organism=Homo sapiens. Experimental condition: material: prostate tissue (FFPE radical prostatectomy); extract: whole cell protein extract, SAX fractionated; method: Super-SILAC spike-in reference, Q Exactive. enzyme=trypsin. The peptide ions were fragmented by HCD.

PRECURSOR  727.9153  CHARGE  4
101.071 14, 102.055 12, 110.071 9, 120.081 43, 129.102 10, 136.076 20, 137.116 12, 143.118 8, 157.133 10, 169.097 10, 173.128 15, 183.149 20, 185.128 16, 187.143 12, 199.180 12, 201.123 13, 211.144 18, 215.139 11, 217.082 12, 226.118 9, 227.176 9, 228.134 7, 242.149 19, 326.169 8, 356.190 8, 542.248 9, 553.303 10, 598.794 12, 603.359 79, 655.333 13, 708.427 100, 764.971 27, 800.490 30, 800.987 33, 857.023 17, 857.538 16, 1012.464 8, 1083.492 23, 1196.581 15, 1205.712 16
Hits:
- LQNPDLDSEALLALPLPQLVQKLHSR - 90%
Elemental formula: C130H218N36O39
Bond coverage: 9 of 25
Measured neutral mass: 2907.632 Da
What each peak is:
m/z 101.07: immonium Q
m/z 102.06: immonium E
m/z 110.07: immonium H
m/z 157.13: AL-CO internal
m/z 183.15: LP-CO internal
m/z 185.13: AL internal
m/z 199.18: LL-CO internal
m/z 211.14: LP internal
m/z 217.08: SE internal
m/z 226.12: PQ internal
m/z 227.18: LL internal
m/z 228.13: VQ internal
m/z 242.15: b2
m/z 326.17: PDL internal
m/z 356.19: b3
m/z 603.36: y10 2+
m/z 708.43: y12 2+
m/z 764.97: y13 2+
m/z 800.49: y14 2+
m/z 800.99: y14 2+ M+1
m/z 857.02: y15 2+
m/z 1012.46: b9
m/z 1083.49: b10
m/z 1196.58: b11
m/z 1205.71: y10